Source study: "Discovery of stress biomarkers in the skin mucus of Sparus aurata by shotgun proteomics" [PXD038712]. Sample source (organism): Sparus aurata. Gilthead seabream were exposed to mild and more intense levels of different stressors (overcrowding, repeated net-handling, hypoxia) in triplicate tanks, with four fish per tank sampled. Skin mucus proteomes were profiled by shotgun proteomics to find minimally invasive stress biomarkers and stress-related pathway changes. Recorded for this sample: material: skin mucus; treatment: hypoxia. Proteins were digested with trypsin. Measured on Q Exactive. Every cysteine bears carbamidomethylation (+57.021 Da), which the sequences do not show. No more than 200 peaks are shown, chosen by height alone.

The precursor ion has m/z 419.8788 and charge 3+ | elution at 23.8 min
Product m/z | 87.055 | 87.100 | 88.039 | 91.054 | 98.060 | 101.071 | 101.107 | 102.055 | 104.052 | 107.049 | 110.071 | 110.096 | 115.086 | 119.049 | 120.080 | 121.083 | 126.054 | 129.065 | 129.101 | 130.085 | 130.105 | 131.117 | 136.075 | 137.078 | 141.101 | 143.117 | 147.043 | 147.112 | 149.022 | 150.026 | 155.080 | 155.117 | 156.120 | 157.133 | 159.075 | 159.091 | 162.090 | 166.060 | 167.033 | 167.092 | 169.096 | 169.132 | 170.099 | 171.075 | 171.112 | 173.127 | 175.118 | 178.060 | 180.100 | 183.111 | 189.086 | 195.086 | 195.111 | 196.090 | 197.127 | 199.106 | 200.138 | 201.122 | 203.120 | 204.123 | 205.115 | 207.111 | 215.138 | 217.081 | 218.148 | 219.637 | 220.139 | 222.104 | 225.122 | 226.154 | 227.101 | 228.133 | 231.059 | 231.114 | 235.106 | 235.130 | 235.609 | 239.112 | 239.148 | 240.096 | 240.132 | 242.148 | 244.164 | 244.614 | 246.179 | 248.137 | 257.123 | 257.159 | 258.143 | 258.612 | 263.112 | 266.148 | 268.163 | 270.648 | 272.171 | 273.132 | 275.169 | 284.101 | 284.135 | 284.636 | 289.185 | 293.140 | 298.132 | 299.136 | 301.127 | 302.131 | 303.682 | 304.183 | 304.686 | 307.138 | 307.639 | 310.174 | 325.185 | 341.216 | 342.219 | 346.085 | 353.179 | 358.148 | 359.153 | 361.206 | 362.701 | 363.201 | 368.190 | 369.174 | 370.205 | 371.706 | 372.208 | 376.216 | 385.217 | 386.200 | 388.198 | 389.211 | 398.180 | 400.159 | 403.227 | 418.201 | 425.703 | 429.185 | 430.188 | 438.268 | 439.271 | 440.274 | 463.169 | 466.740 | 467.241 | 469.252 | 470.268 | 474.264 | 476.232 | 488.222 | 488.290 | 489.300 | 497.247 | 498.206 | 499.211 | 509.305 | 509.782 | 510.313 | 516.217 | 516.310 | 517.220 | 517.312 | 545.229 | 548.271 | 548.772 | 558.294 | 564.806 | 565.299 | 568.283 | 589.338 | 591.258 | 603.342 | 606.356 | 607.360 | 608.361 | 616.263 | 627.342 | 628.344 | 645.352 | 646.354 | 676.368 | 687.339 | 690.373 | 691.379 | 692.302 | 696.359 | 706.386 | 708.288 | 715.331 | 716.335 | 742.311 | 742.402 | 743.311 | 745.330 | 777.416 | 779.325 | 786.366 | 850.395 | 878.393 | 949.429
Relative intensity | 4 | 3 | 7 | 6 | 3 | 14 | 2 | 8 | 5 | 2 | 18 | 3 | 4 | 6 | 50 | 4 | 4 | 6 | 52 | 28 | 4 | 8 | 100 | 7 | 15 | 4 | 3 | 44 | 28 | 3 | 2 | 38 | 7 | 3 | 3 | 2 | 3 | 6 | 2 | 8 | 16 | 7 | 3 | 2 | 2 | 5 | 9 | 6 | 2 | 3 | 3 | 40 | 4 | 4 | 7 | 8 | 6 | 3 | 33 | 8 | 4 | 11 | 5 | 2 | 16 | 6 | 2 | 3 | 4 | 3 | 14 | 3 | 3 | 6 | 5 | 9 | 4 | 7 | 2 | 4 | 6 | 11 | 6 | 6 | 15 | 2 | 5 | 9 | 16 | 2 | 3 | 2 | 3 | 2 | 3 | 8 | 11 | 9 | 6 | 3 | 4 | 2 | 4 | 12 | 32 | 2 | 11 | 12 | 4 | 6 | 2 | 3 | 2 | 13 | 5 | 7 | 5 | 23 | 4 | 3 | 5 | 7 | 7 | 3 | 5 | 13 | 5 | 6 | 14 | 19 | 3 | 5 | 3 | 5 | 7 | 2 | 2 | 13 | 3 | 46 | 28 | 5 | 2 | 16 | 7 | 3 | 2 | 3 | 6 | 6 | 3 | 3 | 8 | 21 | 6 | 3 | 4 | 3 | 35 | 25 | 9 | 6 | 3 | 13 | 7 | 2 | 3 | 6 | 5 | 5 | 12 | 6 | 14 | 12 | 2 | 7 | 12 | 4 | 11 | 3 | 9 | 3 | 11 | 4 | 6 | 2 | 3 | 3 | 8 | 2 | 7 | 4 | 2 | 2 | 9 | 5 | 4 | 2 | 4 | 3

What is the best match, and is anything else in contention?
GHYASPEIQQK
Confidence: 0.99

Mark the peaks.
147.11 y1, 275.17 y2, 403.23 y3, 516.31 y4, 645.35 y5, 742.40 y6, 371.71 y6^2, 195.09 b2, 358.15 b3, 429.19 b4, 516.22 b5, 258.61 b5^2, 307.14 b6^2, 742.31 b7, 129.10 y1-H2O, 130.09 y1-NH3, 257.16 y2-H2O, 258.14 y2-NH3, 385.22 y3-H2O, 386.20 y3-NH3, 627.34 y5-H2O, 362.70 y6-H2O^2, 498.21 b5-H2O, 298.13 b6-H2O^2, 167.09 a2, 488.22 a5, 370.21 int IQQ, 101.07 imm Q, 101.11 imm K, 102.06 imm E, 110.07 imm H, 136.08 imm Y, 130.11 y1-H2O+i, 137.08 imm Y+i, 196.09 b2+i, 307.64 b6^2+i, 359.15 b3+i, 372.21 y6^2+i, 430.19 b4+i, 499.21 b5-H2O+i, 517.22 b5+i, 517.31 y4+i, 628.34 y5-H2O+i, 646.35 y5+i, 743.31 b7+i
Likely interfering peptide: FSNISAAK [z=2] - 218.15 y2, 235.11 b2, 289.19 y3, 376.22 y4, 489.30 y5, 603.34 y6, 690.37 y7